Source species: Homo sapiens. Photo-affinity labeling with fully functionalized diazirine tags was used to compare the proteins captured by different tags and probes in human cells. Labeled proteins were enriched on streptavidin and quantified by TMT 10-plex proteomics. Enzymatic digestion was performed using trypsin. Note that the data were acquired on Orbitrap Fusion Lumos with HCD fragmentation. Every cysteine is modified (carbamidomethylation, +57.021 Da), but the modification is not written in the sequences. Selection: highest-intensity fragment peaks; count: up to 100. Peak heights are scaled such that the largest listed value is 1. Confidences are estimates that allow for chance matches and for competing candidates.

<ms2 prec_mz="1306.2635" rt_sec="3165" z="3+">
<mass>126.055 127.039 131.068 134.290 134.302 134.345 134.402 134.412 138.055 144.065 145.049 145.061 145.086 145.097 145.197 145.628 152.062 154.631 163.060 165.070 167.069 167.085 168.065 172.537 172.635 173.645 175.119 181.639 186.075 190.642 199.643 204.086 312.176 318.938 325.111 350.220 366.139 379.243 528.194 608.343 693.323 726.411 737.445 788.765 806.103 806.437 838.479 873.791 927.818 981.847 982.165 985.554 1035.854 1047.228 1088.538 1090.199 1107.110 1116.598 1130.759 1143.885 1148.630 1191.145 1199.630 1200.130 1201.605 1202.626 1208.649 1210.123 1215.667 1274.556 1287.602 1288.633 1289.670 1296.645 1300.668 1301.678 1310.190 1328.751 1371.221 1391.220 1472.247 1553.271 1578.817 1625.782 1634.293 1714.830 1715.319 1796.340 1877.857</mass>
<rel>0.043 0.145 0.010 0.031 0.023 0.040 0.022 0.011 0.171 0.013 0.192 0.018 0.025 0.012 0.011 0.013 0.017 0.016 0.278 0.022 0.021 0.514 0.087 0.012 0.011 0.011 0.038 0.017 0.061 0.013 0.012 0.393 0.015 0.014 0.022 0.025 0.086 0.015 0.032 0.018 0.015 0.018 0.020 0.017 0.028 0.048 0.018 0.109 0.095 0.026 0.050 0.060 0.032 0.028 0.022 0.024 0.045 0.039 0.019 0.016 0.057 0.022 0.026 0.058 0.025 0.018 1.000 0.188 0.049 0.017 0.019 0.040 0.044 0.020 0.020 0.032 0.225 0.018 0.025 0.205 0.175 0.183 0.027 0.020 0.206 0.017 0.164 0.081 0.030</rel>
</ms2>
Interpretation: APPRN[+1702.5813]YSVIVMFTALQLHR as its M+1 isotope [0.90]
Modifications: an N-glycan of composition HexNAc2Hex8 on N5 | Theoretical neutral mass: 3914.7753 Da | Matched intensity: 52% | Bond coverage: 8 of 18 | Protein match: Dolichyl-diphosphooligosaccharide--protein glycosyltransferase subunit MAGT1 (MAGT1, Q9H0U3) | Protein positions: 67-85 | Taxon: Homo sapiens | Neutral mass: 3915.769 Da (M+1 peak)
Fragment annotation:
- y1, 175.12
- y2, 312.18
- y6, 737.45
- y7, 838.48
- y8, 985.55
- y9, 1116.60
- y10, 1215.67
- y10^2+, 608.34
- y11, 1328.75
- oxonium HexNAc fragment, 138.06
- oxonium HexNAc fragment, 144.07
- oxonium HexNAc-2H2O, 168.07
- oxonium HexNAc-H2O, 186.08
- oxonium HexNAc, 204.09
- oxonium HexHexNAc, 366.14
- oxonium Hex2HexNAc, 528.19
- Y1^3+, 806.10
- Y2^3+, 873.79
- Y3^3+, 927.82
- Y5^3+, 1035.85
- Y0^2+, 1107.11
- Y1^2+, 1208.65
- Y2^2+, 1310.19
- Y3^2+, 1391.22
- Y4^2+, 1472.25
- Y5^2+, 1553.27
- Y1^3+ M+1, 806.44